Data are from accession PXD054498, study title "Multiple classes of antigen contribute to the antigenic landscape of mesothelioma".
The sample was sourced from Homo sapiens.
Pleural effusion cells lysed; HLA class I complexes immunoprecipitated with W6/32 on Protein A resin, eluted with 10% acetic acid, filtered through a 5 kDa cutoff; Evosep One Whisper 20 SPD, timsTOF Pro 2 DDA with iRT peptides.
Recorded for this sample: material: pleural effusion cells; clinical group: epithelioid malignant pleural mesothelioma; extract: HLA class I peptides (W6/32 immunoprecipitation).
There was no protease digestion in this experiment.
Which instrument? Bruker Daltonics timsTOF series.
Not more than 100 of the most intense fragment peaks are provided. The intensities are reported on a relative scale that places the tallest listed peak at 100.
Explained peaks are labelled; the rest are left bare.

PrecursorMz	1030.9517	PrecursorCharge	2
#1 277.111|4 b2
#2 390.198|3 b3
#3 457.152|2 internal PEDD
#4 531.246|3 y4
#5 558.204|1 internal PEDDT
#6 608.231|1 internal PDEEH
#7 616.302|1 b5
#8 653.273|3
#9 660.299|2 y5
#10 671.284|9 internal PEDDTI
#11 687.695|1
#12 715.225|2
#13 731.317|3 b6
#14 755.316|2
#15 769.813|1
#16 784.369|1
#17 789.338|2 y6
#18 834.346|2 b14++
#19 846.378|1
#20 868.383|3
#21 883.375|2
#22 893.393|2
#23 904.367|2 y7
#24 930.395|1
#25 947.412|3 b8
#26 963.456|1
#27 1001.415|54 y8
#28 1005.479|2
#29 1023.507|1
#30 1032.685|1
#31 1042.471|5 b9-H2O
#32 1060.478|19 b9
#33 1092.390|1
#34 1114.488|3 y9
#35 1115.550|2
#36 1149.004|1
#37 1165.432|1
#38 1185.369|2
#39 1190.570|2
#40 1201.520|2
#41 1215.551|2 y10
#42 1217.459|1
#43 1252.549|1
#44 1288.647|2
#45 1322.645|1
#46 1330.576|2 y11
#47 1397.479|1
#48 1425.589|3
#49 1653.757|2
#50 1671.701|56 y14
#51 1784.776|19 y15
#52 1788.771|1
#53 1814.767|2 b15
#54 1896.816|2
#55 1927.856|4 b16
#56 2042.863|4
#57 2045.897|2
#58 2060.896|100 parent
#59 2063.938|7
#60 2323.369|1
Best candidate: FELPEDDTIPDEEHFID
Probability correct: 99%
Modifications: none | Precursor error: -0.5 ppm | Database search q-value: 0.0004 | Organism: Homo sapiens